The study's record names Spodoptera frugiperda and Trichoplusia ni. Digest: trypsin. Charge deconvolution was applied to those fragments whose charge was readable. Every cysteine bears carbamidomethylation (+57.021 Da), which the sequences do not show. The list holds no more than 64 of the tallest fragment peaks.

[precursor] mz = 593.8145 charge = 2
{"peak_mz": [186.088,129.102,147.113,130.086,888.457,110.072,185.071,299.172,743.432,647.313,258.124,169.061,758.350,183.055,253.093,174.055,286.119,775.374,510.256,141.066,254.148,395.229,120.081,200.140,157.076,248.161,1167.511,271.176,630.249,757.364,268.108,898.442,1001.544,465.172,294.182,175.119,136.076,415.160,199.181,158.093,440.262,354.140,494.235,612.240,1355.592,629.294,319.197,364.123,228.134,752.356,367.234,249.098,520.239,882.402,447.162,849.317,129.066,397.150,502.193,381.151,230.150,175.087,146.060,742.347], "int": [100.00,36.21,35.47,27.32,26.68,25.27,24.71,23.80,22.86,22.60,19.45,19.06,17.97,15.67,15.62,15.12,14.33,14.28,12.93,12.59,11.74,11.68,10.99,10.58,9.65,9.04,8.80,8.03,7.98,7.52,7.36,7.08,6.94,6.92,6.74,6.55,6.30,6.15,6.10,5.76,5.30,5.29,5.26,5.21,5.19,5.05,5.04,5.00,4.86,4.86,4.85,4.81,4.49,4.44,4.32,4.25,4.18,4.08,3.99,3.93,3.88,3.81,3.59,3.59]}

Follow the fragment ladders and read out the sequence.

Precursor at m/z 593.8145 and 2+, hence neutral mass 1185.614 Da.

y ions: C-terminus first, starting mass water plus a proton (19.018):
y1 147.113: +128.095 = K
y2 294.182: +147.069 = F
y3 395.229: +101.047 = T
y4 510.256: +115.027 = D
y5 647.313: +137.057 = H
y6 775.374: +128.061 = Q
y7 888.457: +113.083 = L/I
y8 1001.544: +113.087 = L/I
Difference between MH+ and the last y ion: 185.08 = perhaps A + N, or G + Q (order unknown)

b series (read from the N-terminus; start 1.007, a proton):
b2 186.088: +185.081 = perhaps A + N, or G + Q (order unknown)
b3 299.172: +113.084 = L/I

Reading, N- to C-terminus: <gap 185.081>LLQHDTFK (unresolved stretches are given as masses). L = Leu or Ile.

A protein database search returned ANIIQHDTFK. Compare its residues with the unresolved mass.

The gap of 185.081 is AN, calculated 185.080.
The whole peptide comes to 1185.614 Da, against 1185.614 measured.

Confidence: near certain
Matched peaks: y1 at 147.11 | y2 at 294.18 | y3 at 395.23 | y4 at 510.26 | y5 at 647.31 | y6 at 775.37 | y7 at 888.46 | y8 at 1001.54 | b2 at 186.09 | b3 at 299.17 | y1-18 at 129.10 | y1-17 at 130.09 | y6-18 at 757.36 | y6-17 at 758.35 | b2-17 at 169.06 | a2 at 158.09 | a3 at 271.18 | internal NI-28 at 200.14 | internal NI at 228.13 | internal HD at 253.09 | internal HDT at 354.14 | internal QHD at 381.15 | internal IQHD at 494.24 | immonium H at 110.07 | immonium F at 120.08